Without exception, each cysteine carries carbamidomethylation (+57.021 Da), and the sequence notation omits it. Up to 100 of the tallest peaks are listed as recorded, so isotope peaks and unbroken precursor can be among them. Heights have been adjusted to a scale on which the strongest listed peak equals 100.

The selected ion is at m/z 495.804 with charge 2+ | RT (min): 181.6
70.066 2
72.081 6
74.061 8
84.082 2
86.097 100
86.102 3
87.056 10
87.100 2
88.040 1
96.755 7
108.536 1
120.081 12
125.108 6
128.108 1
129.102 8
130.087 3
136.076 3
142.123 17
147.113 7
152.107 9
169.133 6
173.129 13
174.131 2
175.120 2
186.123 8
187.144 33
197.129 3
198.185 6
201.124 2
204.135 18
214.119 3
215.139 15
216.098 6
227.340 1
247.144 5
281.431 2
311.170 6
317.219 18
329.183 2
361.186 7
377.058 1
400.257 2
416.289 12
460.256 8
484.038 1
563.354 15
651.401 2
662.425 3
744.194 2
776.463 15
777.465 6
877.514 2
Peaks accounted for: imm(V) = 72.081; imm(T) = 74.061; imm(K-NH3) = 84.082; imm(L/I) = 86.097; imm(N) = 87.056; imm(L/I) M+1 = 87.100; imm(F) = 120.081; y(1)-H2O = 129.102; y(1)-NH3 = 130.087; y(1) = 147.113; y(2)-H2O = 186.123; a(2) = 187.144; b(2)-H2O = 197.129; y(2) = 204.135; NV internal = 214.119; b(2) = 215.139; TN internal = 216.098; VF internal = 247.144; b(3)-H2O = 311.170; y(3) = 317.219; b(3) = 329.183; NVF internal = 361.186; y(4) = 416.289; NVFV internal = 460.256; y(5) = 563.354; y(6) = 662.425; y(7) = 776.463; y(7) M+1 = 777.465; y(8) = 877.514
Best candidate: LTNVFVIGK
Posterior probability: 99%
Next best: none in contention
Molecular formula: C47H79N11O12 | Monoisotopic mass: 989.5910 Da | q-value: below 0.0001 | Measured neutral mass: 989.593 Da

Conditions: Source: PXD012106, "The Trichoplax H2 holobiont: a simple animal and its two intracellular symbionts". The sample material stems from Trichoplax sp. H2. Sample details: material: whole animals. Digestion was done with trypsin. Which instrument and fragmentation? Q Exactive and HCD.